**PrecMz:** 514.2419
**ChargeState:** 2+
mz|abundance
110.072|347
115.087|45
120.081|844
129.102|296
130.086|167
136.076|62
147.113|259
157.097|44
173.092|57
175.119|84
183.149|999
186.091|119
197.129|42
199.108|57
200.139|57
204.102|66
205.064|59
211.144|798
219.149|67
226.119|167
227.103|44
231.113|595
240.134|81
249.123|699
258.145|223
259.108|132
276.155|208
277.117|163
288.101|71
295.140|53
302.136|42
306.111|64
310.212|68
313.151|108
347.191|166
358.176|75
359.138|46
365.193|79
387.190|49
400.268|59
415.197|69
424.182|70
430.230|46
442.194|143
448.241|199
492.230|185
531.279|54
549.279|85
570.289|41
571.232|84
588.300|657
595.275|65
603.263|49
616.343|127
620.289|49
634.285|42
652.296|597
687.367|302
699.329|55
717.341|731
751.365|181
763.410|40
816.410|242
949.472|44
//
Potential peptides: {"EFVGM(+15.99)TAEK": "99%"}
Monoisotopic mass: 1026.4692 Da
Matched intensity: 48%
Neutral mass: 1026.469 Da
Order taken from the database: E1-F2
Fragment matches:
m/z 120.08: F immonium
m/z 129.10: y1-H2O
m/z 130.09: y1-NH3
m/z 147.11: y1
m/z 249.12: a2
m/z 258.15: y2-H2O
m/z 259.11: b2-H2O
m/z 276.16: y2
m/z 277.12: b2
m/z 288.10: int GM(+15.99)T-H2O
m/z 302.14: int TAE
m/z 306.11: int GM(+15.99)T
m/z 347.19: y3
m/z 358.18: b3-H2O
m/z 415.20: b4-H2O
m/z 430.23: y4-H2O
m/z 448.24: y4
m/z 531.28: y5-CH4SO
m/z 588.30: y6-CH4SO
m/z 595.28: y5
m/z 634.29: y6-H2O
m/z 652.30: y6
m/z 687.37: y7-CH4SO
m/z 751.37: y7

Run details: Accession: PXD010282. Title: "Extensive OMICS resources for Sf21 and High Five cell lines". Organisms in this study: Spodoptera frugiperda and Trichoplusia ni. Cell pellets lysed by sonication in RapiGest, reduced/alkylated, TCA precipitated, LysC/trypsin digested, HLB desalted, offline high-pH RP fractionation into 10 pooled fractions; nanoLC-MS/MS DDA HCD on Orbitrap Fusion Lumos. Experimental condition: strain: Sf21; material: cells; extract: tryptic peptides, high pH reversed-phase prefractionated; method: MaxQuant Andromeda peak list, HCD FTMS. The protein sample was treated with trypsin for digestion. These are deconvoluted peaks, so an ion of higher charge, the precursor included, can appear at its 1+ m/z.